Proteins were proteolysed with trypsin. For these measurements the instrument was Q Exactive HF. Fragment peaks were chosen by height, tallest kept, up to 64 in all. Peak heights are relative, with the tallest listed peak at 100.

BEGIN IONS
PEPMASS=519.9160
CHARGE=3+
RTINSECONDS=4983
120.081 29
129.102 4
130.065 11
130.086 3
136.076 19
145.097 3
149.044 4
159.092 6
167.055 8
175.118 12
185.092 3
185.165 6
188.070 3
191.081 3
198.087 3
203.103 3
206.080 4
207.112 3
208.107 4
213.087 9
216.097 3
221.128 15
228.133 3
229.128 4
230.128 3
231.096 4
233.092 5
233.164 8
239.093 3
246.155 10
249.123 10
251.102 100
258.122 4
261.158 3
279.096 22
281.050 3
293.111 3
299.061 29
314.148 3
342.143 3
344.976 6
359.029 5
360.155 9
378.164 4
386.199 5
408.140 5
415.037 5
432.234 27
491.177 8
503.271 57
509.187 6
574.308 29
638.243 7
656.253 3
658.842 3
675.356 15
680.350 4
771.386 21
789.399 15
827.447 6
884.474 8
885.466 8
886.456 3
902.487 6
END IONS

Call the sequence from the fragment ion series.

Taking the precursor at m/z 519.9160 with its charge of 3+, we get a neutral mass of 1556.726 Da.

y fragments, read from the C-terminus, starting with one water and one proton (19.018):
y1 175.118: +156.100 = R
y2 246.155: +71.037 = A
y3 432.234: +186.079 = W
y4 503.271: +71.037 = A
y5 574.308: +71.037 = A
y6 675.356: +101.048 = T
y7 789.399: +114.043 = N
y8 902.487: +113.088 = L/I
From the last y ion to the intact peptide (MH+): 655.25 = an open gap

b ions read from the N-terminal end; the starting point is a proton (1.007):
b2 279.096: +278.089 = perhaps D + Y, or M + M(+15.99) (order unknown)
b3 408.140: +129.044 = E
b4 509.187: +101.047 = T
b5 656.253: +147.066 = F

Sequence with mass gaps: {278.089}ETFLNTAAWAR. Leu and Ile weigh the same, so both are written L.

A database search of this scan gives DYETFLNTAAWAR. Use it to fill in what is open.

278.089: DY, 278.090 by calculation
The whole peptide comes to 1556.726 Da, against 1556.726 measured.

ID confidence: 0.99
Annotation: 120.081 -> imm. F, 136.076 -> imm. Y, 159.092 -> imm. W, 175.118 -> y1, 198.087 -> int NT-H2O, 203.103 -> int ET-CO, 208.107 -> y3-NH3++, 213.087 -> int ET-H2O, 216.097 -> int NT, 221.128 -> int TF-CO, 228.133 -> int LN, 229.128 -> y2-NH3, 230.128 -> int AW-CO, 231.096 -> int ET, 233.164 -> int FL-CO, 246.155 -> y2, 249.123 -> int TF, 251.102 -> a2, 258.122 -> int AW, 261.158 -> int FL, 279.096 -> b2, 293.111 -> int YE, 360.155 -> int ETF-H2O, 378.164 -> int ETF, 386.199 -> y7-H2O++, 408.140 -> b3, 432.234 -> y3, 491.177 -> b4-H2O, 503.271 -> y4, 509.187 -> b4, 574.308 -> y5, 638.243 -> b5-H2O, 656.253 -> b5, 675.356 -> y6, 771.386 -> y7-H2O, 789.399 -> y7, 884.474 -> y8-H2O, 902.487 -> y8